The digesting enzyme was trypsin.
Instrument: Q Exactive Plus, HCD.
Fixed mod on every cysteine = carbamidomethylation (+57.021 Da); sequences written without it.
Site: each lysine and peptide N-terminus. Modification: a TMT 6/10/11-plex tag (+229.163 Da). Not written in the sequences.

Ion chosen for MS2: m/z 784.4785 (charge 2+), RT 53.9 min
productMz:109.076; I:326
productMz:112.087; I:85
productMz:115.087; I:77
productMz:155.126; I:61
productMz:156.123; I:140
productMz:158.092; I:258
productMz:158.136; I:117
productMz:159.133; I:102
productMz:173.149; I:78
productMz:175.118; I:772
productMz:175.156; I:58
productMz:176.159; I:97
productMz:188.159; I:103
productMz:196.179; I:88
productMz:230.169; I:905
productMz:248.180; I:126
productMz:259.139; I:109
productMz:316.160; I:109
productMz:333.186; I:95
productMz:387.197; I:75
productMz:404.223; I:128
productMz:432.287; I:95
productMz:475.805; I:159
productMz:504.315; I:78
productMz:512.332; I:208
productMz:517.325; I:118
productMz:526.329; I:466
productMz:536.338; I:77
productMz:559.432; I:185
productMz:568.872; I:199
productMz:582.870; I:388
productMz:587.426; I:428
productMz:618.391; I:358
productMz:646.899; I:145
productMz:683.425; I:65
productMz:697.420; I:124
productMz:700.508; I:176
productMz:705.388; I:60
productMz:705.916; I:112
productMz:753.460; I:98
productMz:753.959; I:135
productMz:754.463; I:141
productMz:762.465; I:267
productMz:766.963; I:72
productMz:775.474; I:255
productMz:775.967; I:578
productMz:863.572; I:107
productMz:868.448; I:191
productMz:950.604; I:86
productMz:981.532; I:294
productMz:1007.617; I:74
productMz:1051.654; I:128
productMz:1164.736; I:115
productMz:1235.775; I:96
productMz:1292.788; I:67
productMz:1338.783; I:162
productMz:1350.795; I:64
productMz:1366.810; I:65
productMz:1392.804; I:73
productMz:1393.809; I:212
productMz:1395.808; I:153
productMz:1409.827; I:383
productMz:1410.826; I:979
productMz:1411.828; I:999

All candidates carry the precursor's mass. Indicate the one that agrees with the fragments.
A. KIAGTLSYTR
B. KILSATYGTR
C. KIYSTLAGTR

C, that is, KIYSTLAGTR. Totals of matched b and y ions: 8 for A, 11 for B and 19 for C.

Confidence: 99%
Fragment assignments: immonium R-NH3 at 112.087, y1-NH3 at 158.092, y1 at 175.118, cleaved tag at 230.169, y2-NH3 at 259.139, y3-NH3 at 316.160, y3 at 333.186, y4-NH3 at 387.197, y4 at 404.223, b5-H2O(2+) at 517.325, b5(2+) at 526.329, a1 at 559.432, b6(2+) at 582.870, b1 at 587.426, b7(2+) at 618.391, b8(2+) at 646.899, b9(2+) at 697.420, b2 at 700.508, y7 at 705.388, precursor-H2O(2+) at 775.474, precursor-NH3(2+) at 775.967, b3 at 863.572, y8 at 868.448, b4 at 950.604, y9 at 981.532, b5 at 1051.654, b6 at 1164.736, b7 at 1235.775, b8 at 1292.788